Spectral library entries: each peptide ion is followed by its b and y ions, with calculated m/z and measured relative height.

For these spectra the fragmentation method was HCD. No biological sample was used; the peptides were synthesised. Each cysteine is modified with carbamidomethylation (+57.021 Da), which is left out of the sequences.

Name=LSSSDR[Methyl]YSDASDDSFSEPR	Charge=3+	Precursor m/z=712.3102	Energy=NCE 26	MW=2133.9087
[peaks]
201.12,33 b2;
272.17,36 y2;
401.21,6 y3;
488.25,69 y4;
513.23,11 b9^2;
548.75,8 b10^2;
592.26,13 b11^2;
635.31,47 y5;
649.78,20 b12^2;
707.29,22 b13^2;
722.35,39 y6;
750.81,18 b14^2;
823.36,5 y14^2;
837.37,38 y7;
910.43,6 b8;
924.39,23 y16^2;
932.38,7 b17^2;
952.40,31 y8;
967.90,100 y17^2;
1011.42,88 y18^2;
1025.45,19 b9;
1039.43,35 y9;
1096.49,22 b10;
1110.47,5 y10;
1183.52,7 b11
//

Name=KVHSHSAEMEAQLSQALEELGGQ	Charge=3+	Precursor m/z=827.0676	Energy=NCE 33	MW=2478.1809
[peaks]
147.08,100 y1;
204.10,46 y2;
261.12,35 y3;
365.23,4 b3;
374.20,31 y4;
438.72,7 b8^2;
452.26,2 b4;
503.25,5 y5;
504.24,7 b9^2;
568.76,16 b10^2;
589.32,4 b5;
604.28,15 b11^2;
632.29,3 y6;
668.31,34 b12^2;
676.35,2 b6;
724.85,20 b13^2;
745.37,2 y7;
747.39,2 b7;
768.37,11 b14^2;
816.41,3 y8;
832.40,16 b15^2;
867.92,43 b16^2;
876.43,10 b8;
924.46,20 b17^2;
988.98,15 b18^2;
1007.47,4 b9;
1053.50,18 b19^2;
1136.52,5 b10;
1138.55,3 b21^2;
1207.55,6 b11;
1335.61,3 b12
//

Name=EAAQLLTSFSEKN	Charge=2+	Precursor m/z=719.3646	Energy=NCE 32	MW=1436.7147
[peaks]
133.06,10 y1;
201.09,60 b2;
261.16,60 y2;
272.12,19 b3;
390.20,19 y3;
400.18,40 b4;
477.23,47 y4;
513.27,26 b5;
624.30,27 y5;
626.35,7 b6;
711.33,54 y6;
727.40,3 b7;
812.38,95 y7;
925.46,100 y8;
1038.55,60 y9;
1166.61,14 y10;
1237.64,10 y11
//